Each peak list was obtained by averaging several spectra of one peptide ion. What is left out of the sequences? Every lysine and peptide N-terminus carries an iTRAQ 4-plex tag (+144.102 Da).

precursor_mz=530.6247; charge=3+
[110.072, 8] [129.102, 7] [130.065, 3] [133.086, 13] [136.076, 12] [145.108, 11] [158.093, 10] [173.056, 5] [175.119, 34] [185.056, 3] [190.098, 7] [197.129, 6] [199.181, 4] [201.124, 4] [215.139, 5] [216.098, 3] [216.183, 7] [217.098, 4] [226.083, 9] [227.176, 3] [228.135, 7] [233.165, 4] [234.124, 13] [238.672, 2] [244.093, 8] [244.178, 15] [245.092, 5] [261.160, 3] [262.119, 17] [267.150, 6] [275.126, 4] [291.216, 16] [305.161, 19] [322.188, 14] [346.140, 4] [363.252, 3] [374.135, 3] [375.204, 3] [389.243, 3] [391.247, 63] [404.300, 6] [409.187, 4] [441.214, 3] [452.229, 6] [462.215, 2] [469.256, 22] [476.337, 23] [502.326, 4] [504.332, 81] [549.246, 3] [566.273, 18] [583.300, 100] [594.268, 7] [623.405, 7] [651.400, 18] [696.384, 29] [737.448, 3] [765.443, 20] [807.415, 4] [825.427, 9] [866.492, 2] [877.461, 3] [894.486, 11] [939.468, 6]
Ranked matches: {"VFIFNEINFFR": 0.99}
Modifications: only the fixed ones | Molecular formula: C76[13C]3H112N17[15N]O17 | Cleavages seen: 10 of 10
Peak labels:
[110.072, 8][?] [129.102, 7][?] [130.065, 3][?] [133.086, 13][?] [136.076, 12][?] [145.108, 11][whole tag] [158.093, 10][y1-NH3+] [173.056, 5][?] [175.119, 34][y1+] [185.056, 3][?] [190.098, 7][?] [197.129, 6][?] [199.181, 4][?] [201.124, 4][?] [215.139, 5][?] [216.098, 3][internal NE-CO] [216.183, 7][a1+] [217.098, 4][?] [226.083, 9][internal NE-H2O] [227.176, 3][?] [228.135, 7][internal IN] [233.165, 4][internal FI-CO] [234.124, 13][internal FN-CO] [238.672, 2][?] [244.093, 8][internal NE] [244.178, 15][b1+] [245.092, 5][?] [261.160, 3][internal FI] [262.119, 17][internal FN] [267.150, 6][?] [275.126, 4][?] [291.216, 16][?] [305.161, 19][y2-NH3+] [322.188, 14][y2+] [346.140, 4][?] [363.252, 3][a2+] [374.135, 3][?] [375.204, 3][internal IFN] [389.243, 3][?] [391.247, 63][b2+] [404.300, 6][?] [409.187, 4][internal NFF] [441.214, 3][?] [452.229, 6][y3-NH3+] [462.215, 2][?] [469.256, 22][y3+] [476.337, 23][a3+] [502.326, 4][?] [504.332, 81][b3+] [549.246, 3][?] [566.273, 18][y4-NH3+] [583.300, 100][y4+] [594.268, 7][?] [623.405, 7][a4+] [651.400, 18][b4+] [696.384, 29][y5+] [737.448, 3][a5+] [765.443, 20][b5+] [807.415, 4][y6-H2O+] [825.427, 9][y6+] [866.492, 2][a6+] [877.461, 3][b6-NH3+] [894.486, 11][b6+] [939.468, 6][y7+]

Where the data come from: Species of origin: Plasmodium falciparum. MS2 fragmentation method: HCD.